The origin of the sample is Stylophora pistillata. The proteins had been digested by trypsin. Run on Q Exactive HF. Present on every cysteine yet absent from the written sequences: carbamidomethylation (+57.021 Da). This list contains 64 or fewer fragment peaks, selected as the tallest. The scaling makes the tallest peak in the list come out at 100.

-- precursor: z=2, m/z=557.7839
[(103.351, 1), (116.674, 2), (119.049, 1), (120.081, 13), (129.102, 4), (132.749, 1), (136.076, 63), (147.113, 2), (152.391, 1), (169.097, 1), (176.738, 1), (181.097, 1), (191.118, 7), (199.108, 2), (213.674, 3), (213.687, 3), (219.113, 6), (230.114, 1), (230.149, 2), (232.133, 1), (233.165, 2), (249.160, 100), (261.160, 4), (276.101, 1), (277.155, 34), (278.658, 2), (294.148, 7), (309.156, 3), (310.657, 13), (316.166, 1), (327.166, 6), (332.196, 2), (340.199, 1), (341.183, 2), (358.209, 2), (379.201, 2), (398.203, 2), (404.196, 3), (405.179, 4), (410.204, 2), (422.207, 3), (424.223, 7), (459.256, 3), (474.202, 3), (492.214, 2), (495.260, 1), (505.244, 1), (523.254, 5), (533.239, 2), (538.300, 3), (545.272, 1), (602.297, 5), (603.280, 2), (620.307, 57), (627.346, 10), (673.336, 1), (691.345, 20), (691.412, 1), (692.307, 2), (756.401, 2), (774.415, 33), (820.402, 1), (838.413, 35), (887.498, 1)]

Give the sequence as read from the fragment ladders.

Precursor (2+) at m/z 557.7839: neutral mass 1113.553 Da.

Take water plus a proton (19.018) as the start and read the y series from the C-terminus:
y1 147.113: +128.095 = K
y2 294.148: +147.035 = M(+15.99)
y3 422.207: +128.059 = Q
y4 523.254: +101.047 = T
y5 620.307: +97.053 = P
y6 691.345: +71.038 = A
y7 838.413: +147.068 = F
Going from the last y ion to the whole peptide (MH+): 276.15 = a gap that could be L/I + Y

b series, read from the N-terminus, beginning at a proton (1.007):
b2 277.155: +276.148 = a gap that could be L/I + Y
b3 424.223: +147.068 = F
b4 495.260: +71.037 = A

These steps get as far as [276.148 Da]FAPTQM[+15.9949]K, leaving the gaps open.

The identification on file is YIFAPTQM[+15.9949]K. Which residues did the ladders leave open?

276.148: YI, 276.147 by calculation
Total: 1113.553 Da calculated, 1113.553 Da from the precursor.

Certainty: 0.99
Annotated peaks: [(147.113, "y1"), (294.148, "y2"), (422.207, "y3"), (523.254, "y4"), (620.307, "y5"), (310.657, "y5²⁺"), (691.345, "y6"), (838.413, "y7"), (277.155, "b2"), (424.223, "b3"), (495.260, "b4"), (129.102, "y1-H2O"), (230.149, "y2-CH4SO"), (358.209, "y3-CH4SO"), (404.196, "y3-H2O"), (405.179, "y3-NH3"), (459.256, "y4-CH4SO"), (505.244, "y4-H2O"), (602.297, "y5-H2O"), (603.280, "y5-NH3"), (278.658, "y5-CH4SO²⁺"), (627.346, "y6-CH4SO"), (673.336, "y6-H2O"), (774.415, "y7-CH4SO"), (820.402, "y7-H2O"), (887.498, "y8-CH4SO"), (249.160, "a2"), (169.097, "int AP"), (181.097, "int PT-H2O"), (191.118, "int FA-CO"), (199.108, "int PT"), (219.113, "int FA"), (230.114, "int TQ"), (233.165, "int IF-CO"), (261.160, "int IF"), (276.101, "int QM[+15.9949]"), (309.156, "int PTQ-H2O"), (316.166, "int FAP"), (327.166, "int PTQ"), (332.196, "int IFA"), (398.203, "int APTQ"), (474.202, "int PTQM[+15.9949]"), (120.081, "immonium F"), (136.076, "immonium Y")]